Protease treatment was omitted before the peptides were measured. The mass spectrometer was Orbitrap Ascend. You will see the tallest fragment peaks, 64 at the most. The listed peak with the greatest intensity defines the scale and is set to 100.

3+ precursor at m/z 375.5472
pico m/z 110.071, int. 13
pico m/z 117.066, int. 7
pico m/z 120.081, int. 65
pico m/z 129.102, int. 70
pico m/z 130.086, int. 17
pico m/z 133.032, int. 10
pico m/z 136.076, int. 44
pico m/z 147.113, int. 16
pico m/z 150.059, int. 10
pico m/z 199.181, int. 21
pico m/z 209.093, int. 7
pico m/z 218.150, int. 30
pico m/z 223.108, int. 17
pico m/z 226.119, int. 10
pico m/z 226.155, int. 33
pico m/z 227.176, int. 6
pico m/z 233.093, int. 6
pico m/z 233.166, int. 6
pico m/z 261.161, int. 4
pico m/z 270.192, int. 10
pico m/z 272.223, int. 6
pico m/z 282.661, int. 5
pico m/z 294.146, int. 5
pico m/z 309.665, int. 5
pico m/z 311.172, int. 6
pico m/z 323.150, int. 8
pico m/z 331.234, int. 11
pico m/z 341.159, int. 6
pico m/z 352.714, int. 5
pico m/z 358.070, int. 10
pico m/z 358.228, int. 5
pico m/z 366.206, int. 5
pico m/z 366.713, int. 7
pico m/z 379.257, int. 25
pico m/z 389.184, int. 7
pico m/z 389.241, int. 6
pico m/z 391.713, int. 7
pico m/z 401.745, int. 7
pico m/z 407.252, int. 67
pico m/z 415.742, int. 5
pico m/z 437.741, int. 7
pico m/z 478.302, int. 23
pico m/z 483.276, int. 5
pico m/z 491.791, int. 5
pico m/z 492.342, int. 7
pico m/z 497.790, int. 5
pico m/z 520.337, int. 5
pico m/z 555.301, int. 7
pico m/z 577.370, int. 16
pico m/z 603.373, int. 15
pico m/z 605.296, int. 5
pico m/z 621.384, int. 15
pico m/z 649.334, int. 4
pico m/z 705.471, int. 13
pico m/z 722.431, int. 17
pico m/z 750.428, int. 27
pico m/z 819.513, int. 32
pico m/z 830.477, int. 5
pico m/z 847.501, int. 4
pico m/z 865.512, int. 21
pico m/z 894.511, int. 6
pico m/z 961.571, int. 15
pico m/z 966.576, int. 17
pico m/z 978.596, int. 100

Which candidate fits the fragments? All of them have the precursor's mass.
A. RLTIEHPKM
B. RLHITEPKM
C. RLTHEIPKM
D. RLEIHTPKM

Choice B (RLHITEPKM).

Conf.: 0.99
Peak labels: y1 150.059; y5 605.296; b2 270.192; b3 407.252; b4 520.337; b5 621.384; b6 750.428; y5-H2O²⁺ 294.146; b3-H2O 389.241; b5-H2O 603.373; b6-H2O²⁺ 366.713; a3 379.257; a4 492.342; a6 722.431; Imm-H 110.071
Looks chimeric with: GSYNKVFLAK (3+), giving y1 147.113; y2 218.150; y3 331.234; y4 478.302; y5 577.370; b6 649.334; y6 705.471; y7 819.513